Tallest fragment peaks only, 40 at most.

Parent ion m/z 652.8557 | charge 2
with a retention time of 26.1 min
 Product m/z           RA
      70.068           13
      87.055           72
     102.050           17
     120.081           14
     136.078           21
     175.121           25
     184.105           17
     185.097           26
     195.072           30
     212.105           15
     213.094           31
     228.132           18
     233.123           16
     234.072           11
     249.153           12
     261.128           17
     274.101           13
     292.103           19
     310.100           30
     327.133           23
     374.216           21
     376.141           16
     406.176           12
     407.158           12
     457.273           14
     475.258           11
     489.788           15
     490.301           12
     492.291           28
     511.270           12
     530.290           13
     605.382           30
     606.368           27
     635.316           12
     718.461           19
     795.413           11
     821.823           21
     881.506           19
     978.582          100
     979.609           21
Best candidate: DPNPYLLFGIR
Confidence: 0.99
Formula: C62H93N15O16
Precursor mass error: +3.4 ppm
Protein: Multiple inositol polyphosphate phosphatase 1 (100578307, A0A7M7G9X0)
Protein positions: 32-42
Observed mass: 1303.697 Da
Peptide ends: one end was not made by the enzyme
Stretches of unproven order: D1-P2, F8-I10
What each peak is: y1 = 175.121 | y4 = 492.291 | y5 = 605.382 | y6 = 718.461 | y7 = 881.506 | y8 = 978.582 | y8++ = 489.788 | b2 = 213.094 | b3 = 327.133 | y4-NH3 = 475.258 | b2-H2O = 195.072 | b3-NH3 = 310.100 | b4-H2O = 406.176 | b4-NH3 = 407.158 | b7-H2O = 795.413 | a2 = 185.097 | int PN-CO = 184.105 | int PN = 212.105 | int PY = 261.128 | imm. N = 87.055 | imm. F = 120.081 | imm. Y = 136.078

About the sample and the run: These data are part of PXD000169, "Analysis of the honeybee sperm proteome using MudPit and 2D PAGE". The specimen is from Apis mellifera. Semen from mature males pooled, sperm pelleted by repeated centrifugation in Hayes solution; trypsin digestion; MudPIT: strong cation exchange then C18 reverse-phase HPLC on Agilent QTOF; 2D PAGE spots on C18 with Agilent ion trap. The sample: material: sperm; time: adult male, 2-3 weeks after emergence; method: MudPIT, strong cation exchange then C18, Agilent QTOF. Digest: trypsin.